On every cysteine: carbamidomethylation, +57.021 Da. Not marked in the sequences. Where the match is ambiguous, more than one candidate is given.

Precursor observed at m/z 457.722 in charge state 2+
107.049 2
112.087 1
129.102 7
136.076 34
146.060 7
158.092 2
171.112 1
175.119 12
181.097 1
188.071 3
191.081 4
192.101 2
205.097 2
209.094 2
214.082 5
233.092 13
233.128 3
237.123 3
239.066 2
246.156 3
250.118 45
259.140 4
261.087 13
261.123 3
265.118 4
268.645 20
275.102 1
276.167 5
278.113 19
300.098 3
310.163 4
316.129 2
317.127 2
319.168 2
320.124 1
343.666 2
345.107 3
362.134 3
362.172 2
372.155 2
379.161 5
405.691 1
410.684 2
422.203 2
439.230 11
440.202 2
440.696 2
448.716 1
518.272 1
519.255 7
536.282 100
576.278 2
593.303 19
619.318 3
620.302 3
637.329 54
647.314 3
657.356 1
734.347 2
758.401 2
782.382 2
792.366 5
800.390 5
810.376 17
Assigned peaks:
- 175.12: y1
- 276.17: y2
- 439.23: y3
- 536.28: y4
- 268.65: y4++
- 637.33: y5
- 319.17: y5++
- 800.39: y6
- 278.11: b2
- 379.16: b3
- 158.09: y1-NH3
- 259.14: y2-NH3
- 422.20: y3-NH3
- 518.27: y4-H2O
- 519.26: y4-NH3
- 619.32: y5-H2O
- 620.30: y5-NH3
- 310.16: y5-H2O++
- 782.38: y6-H2O
- 261.09: b2-NH3
- 362.13: b3-NH3
- 250.12: a2
- 448.72: precursor-H2O++
- 233.13: int PY-CO
- 237.12: int YT-CO
- 261.12: int PY
- 265.12: int YT
- 362.17: int YTP
- 112.09: imm. R-NH3
- 136.08: imm. Y
Candidate sequences:
#1 NYTPYTR (confident)
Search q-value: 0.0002
Taxon: Homo sapiens
Residues whose order the peaks leave open: none

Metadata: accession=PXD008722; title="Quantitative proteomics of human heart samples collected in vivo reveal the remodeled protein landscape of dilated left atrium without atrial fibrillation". The biological source of the sample is Homo sapiens. Conditions of this sample: material: right atrium biopsy; clinical group: mitral valve regurgitation; fraction: 1. The digest was prepared with trypsin. Measured on Q Exactive (HCD).